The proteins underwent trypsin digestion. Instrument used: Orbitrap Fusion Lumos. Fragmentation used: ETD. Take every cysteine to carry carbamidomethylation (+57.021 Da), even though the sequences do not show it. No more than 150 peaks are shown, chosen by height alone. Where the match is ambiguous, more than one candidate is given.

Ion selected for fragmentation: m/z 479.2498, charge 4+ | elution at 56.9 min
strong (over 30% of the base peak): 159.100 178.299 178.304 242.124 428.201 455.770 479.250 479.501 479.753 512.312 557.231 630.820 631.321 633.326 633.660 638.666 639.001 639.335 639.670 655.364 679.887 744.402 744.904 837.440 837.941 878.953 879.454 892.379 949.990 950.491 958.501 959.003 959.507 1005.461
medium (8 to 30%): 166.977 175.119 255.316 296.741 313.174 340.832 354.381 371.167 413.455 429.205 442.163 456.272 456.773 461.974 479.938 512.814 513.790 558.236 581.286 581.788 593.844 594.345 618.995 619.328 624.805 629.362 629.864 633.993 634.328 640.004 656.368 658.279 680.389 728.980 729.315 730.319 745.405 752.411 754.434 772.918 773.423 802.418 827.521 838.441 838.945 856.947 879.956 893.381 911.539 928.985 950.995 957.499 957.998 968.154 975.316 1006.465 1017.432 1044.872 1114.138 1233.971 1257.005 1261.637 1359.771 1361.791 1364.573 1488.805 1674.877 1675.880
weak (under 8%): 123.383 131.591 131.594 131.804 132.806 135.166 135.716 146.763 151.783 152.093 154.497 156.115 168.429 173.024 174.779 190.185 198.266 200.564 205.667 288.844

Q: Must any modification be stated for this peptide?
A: No reportable modification.

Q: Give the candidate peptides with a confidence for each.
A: SHEGETAYIRVKVDGPR - 0.99

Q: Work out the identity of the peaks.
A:
z1	159.100
y1	175.119
c2	242.124
z3	313.174
c3	371.167
z4	428.201
z4 M+1	429.205
z8++	455.770
z8++ M+1	456.272
z8++ M+2	456.773
p++++	479.250
p++++ M+1	479.501
p++++ M+2	479.753
z9++	512.312
z9++ M+1	512.814
c5	557.231
c5 M+1	558.236
c10++	581.286
c10++ M+1	581.788
z10++	593.844
z10++ M+1	594.345
p+++	638.666
z6	655.364
z6+H	656.368
c6	658.279
z12++	679.887
z12++ M+1	680.389
c7	729.315
c7 M+1	730.319
c13++	744.402
c13++ M+1	744.904
c13++ M+2	745.405
z7	754.434
z14++	772.918
z14++ M+1	773.423
z15++	837.440
z15++ M+1	837.941
z15++ M+2	838.441
z15++ M+3	838.945
c16++	878.953
c16++ M+1	879.454
c16++ M+2	879.956
c8	892.379
c8 M+1	893.381
z8+H	911.539
p++	957.499
c9	1005.461
c9 M+1	1006.465
z12+H	1359.771
z15+H	1674.877
z15+H M+1	1675.880